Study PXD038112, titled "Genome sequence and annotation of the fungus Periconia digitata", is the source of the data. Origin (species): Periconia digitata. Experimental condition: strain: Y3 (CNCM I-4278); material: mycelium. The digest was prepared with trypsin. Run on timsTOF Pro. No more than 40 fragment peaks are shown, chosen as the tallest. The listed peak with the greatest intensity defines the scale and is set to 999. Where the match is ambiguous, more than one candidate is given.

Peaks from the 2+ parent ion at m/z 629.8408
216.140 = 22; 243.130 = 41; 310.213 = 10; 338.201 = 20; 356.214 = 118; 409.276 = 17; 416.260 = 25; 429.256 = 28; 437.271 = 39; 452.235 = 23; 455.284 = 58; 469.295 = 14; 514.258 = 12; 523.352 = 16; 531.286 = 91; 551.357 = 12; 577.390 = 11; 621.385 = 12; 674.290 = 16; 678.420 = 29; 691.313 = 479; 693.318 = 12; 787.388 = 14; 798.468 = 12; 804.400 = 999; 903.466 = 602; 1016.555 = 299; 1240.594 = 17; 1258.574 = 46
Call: ELLVLC(cam)DQLR
Confidence: very strong
Monoisotopic mass: 1257.6751 Da
Cleavages seen: 6 of 9
Protein: cysteine--tRNA ligase (PDIGIT_LOCUS7730, A0A9W4UED8)
Location: 713-722
Organism: Periconia digitata
Measured neutral mass: 1257.667 Da
Order taken from the database: E1-L2, Q8-R10
Fragment matches:
* 804.400 = y6
* 903.466 = y7
* 691.313 = y5
* 1016.555 = y8
* 356.214 = b3
* 531.286 = y4
* 455.284 = b4
* 243.130 = b2
* 437.271 = b4-H2O
* 416.260 = y3
* 452.235 = y7²⁺
* 338.201 = b3-H2O
* 674.290 = y5-NH3
* 514.258 = y4-NH3